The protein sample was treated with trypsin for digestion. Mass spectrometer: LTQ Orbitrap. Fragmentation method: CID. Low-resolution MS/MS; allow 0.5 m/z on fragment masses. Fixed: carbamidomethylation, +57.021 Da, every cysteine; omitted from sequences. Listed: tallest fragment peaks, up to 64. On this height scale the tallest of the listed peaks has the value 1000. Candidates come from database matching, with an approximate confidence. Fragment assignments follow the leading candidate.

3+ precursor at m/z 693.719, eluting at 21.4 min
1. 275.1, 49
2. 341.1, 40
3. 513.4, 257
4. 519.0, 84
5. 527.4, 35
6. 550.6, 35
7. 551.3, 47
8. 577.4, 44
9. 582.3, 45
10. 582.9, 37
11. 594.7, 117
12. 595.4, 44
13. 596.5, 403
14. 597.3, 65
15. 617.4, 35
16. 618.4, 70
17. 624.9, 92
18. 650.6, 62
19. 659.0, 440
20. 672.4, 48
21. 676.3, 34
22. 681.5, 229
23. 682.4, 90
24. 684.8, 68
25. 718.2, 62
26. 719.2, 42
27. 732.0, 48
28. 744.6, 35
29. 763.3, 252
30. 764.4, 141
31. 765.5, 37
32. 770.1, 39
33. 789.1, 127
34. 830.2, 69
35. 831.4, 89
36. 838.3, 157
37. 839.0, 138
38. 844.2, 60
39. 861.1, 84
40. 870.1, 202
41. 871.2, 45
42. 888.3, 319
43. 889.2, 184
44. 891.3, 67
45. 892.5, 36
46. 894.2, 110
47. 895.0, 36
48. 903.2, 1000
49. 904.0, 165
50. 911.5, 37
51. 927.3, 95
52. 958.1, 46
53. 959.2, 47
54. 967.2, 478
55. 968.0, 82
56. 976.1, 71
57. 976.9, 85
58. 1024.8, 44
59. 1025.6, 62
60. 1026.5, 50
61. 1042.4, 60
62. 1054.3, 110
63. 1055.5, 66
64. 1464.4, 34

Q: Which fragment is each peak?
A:
275.1	y2 +QK
617.4	y5 +NVE
718.2	y6 +T
831.4	y7 +L
888.3	y8 +G
1025.6	y9 +H
513.4	y9++
594.7	y10++ +Y
659.0	y11++ +K
870.1	y15++
341.1	b3 +ALR
551.3	b5 +PL
763.3	b7 +PD
891.3	b8 +K
1054.3	b9 +Y
596.5	b10++ +H
624.9	b11++ +G
681.5	b12++ +L
732.0	b13++ +T
789.1	b14++ +N
838.3	b15++ +V
903.2	b16++ +E
967.2	b17++ +Q
861.1	y15-H2O++
672.4	b12-H2O++
519.0	b9-H2O++ or b9-NH3++
764.4	b7 iso1
889.2	y8 iso1
892.5	b8 iso1
1026.5	y9 iso1
1055.5	b9 iso1

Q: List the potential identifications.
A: ALRPLPDKYHGLTNVEQK
ID confidence: 0.99

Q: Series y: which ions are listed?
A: y2, y5, y6, y7, y8, y9, y10, y11 and y15.

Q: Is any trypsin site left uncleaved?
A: Cleavage did not occur after K8; the total is 1.

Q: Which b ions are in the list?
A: b3, b5, b7, b8, b9, b10, b11, b12, b13, b14, b15, b16 and b17.

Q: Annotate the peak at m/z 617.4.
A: What appears at m/z 617.4 is y5, namely the last 5 residues (NVEQK), charge 1+.